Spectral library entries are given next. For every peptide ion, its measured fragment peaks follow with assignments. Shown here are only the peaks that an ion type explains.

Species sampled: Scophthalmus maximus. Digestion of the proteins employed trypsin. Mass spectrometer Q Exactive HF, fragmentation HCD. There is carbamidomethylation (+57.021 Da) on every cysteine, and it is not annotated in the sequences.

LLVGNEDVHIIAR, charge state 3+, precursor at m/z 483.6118
- 110.0709   23 (immonium H)
- 129.1023   16 (VG-CO internal)
- 157.0969   24 (VG internal)
- 175.1183   23 (y1)
- 185.1646   51 (LV-CO internal)
- 199.1805   100 (a2)
- 213.1604   19 (LV internal)
- 227.1757   45 (b2)
- 246.1573   13 (y2)
- 305.1954   6 (y5^2)
- 359.2423   22 (y3)
- 408.2257   11 (y11^3)
- 472.3244   27 (y4)
- 476.7651   9 (y8^2)
- 533.7875   26 (y9^2)
- 537.2785   6 (b10-NH3^2)
- 553.7870   11 (y10-NH3^2)
- 562.2968   70 (y10^2)
- 593.8224   21 (b11-NH3^2)
- 602.8213   6 (y11-H2O^2)
- 603.3166   12 (y11-NH3^2)
- 609.3868   41 (y5)
- 611.8296   70 (y11^2)
- 668.3660   6 (y12^2)
- 708.4534   12 (y6)
- 823.4785   19 (y7)
- 952.5250   13 (y8)
- 1123.5905   14 (y10)
Assignment confidence: 0.99

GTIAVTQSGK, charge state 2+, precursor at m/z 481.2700
- 129.1022   52 (y1-H2O)
- 130.0864   7 (y1-NH3)
- 131.0814   11 (a2)
- 141.0664   6 (b2-H2O)
- 143.1181   3 (AV-CO internal)
- 147.1127   16 (y1)
- 157.1330   9 (IA-CO internal)
- 159.0766   12 (b2)
- 171.1139   4 (AV internal)
- 185.1288   11 (IA internal)
- 187.1087   4 (y2-NH3)
- 187.1441   19 (TI-CO internal)
- 201.1229   4 (VT internal)
- 204.1355   7 (y2)
- 215.1394   4 (TI internal)
- 230.1138   4 (TQ internal)
- 244.1655   72 (a3)
- 254.1499   42 (b3-H2O)
- 272.1602   13 (b3)
- 291.1664   16 (y3)
- 343.1954   7 (b4)
- 419.2266   7 (y4)
- 472.2642   6 (precursor-H2O^2)
- 502.2639   3 (y5-H2O)
- 520.2730   38 (y5)
- 619.3406   57 (y6)
- 690.3788   100 (y7)
- 803.4622   21 (y8)
Assignment confidence: 0.99

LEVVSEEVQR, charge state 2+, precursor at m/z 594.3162
- 171.1490   32 (VV-CO internal)
- 175.1191   17 (y1)
- 199.1446   13 (VV internal)
- 201.1232   7 (EV-CO internal)
- 215.1391   45 (a2)
- 217.0818   3 (SE internal)
- 229.1188   4 (EV internal)
- 243.1339   100 (b2)
- 303.1763   3 (y2)
- 342.2020   36 (b3)
- 402.2448   5 (y3)
- 531.2872   12 (y4)
- 660.3330   15 (y5)
- 747.3632   100 (y6)
- 846.4309   76 (y7)
- 945.4991   71 (y8)
- 1074.5406   9 (y9)
Assignment confidence: 0.99